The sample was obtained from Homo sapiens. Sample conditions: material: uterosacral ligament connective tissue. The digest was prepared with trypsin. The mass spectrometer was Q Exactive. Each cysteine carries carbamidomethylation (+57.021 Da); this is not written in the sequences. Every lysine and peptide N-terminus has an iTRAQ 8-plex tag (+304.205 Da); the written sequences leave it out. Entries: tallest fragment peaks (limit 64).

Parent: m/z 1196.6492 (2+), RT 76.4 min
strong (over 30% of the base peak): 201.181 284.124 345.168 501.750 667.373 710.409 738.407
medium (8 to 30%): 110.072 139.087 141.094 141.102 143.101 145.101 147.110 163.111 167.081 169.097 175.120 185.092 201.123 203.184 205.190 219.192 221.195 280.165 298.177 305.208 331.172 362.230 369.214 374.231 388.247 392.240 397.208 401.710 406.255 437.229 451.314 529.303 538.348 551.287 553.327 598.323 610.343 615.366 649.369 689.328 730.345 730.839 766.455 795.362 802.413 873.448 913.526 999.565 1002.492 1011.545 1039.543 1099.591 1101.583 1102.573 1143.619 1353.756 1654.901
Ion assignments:
m/z 175.120: y1
m/z 615.366: y5
m/z 999.565: y9
m/z 1143.619: y11
m/z 1353.756: y13
m/z 1654.901: y16
m/z 406.255: b1
m/z 553.327: b2
m/z 610.343: b3
m/z 667.373: b4
m/z 738.407: b5
m/z 1039.543: b8
m/z 649.369: b4-H2O
m/z 280.165: int SPL-H2O
m/z 298.177: int SPL
Putative peptide: TFGGAPGFPLGSPLSSPVFPR
Estimated probability: 99%
Could also be: nothing close
Modifications: only the fixed ones; Formula: C106[13C]7H170N27[15N]O29; Calculated monoisotopic mass: 2391.2894 Da; Organism: Homo sapiens; Residues whose order the peaks leave open: P6-F8, P9-L10, G11-S12, P13-S16, P17-P20